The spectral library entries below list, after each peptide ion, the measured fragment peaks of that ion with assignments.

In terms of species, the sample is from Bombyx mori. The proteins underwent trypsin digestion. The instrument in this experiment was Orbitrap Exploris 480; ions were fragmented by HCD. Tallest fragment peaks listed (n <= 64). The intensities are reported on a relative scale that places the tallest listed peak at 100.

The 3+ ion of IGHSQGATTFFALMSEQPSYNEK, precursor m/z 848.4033
175.121[4];
185.092[6] <int PS>;
185.128[4] <int AL>;
189.087[4] <int SE-CO>;
217.082[7] <int SE>;
217.137[7];
219.113[5] <int FA>;
221.128[4] <int TF-CO>;
240.099[4];
242.150[7];
244.094[4] <int NE>;
249.124[4] <int TF>;
258.107[5];
258.143[5] <y2-H2O>;
267.150[4] <int FF-CO>;
270.146[5];
276.158[5] <y2>;
295.145[5] <int FF>;
345.141[7] <int SEQ>;
373.171[7] <y3-NH3>;
390.199[21] <y3>;
409.203[7];
418.208[11] <b9-H2O++>;
427.214[6] <b9++>;
462.199[9] <int PSYN>;
482.735[5];
486.750[7];
491.741[16] <b10-H2O++>;
500.746[13] <b10++>;
523.263[5] <b5>;
553.263[17] <y4>;
560.284[7];
565.279[7] <b11-H2O++>;
574.288[14];
574.783[10];
591.242[12] <int PSYNE>;
600.795[7] <b12-H2O++>;
609.801[15] <b12++>;
640.295[9] <y5>;
651.323[10] <b7>;
719.332[7] <y6-H2O>;
720.323[11] <y6-NH3>;
734.364[5] <b8-H2O>;
737.347[100] <y6>;
752.371[7] <b8>;
817.400[6];
835.408[16] <b9-H2O>;
853.422[13] <b9>;
865.407[7] <y7>;
866.431[5];
972.498[4] <a10>;
982.476[14];
994.449[13] <y8>;
1000.487[35] <b10>;
1064.458[6] <y9-NH3>;
1081.481[43] <y9>;
1147.557[14] <b11>;
1200.606[4];
1212.521[23] <y10>;
1217.698[5];
1218.597[37] <b12>;
1325.608[8] <y11>;
1331.678[9] <b13>;
1396.651[5] <y12>
ID confidence: 99%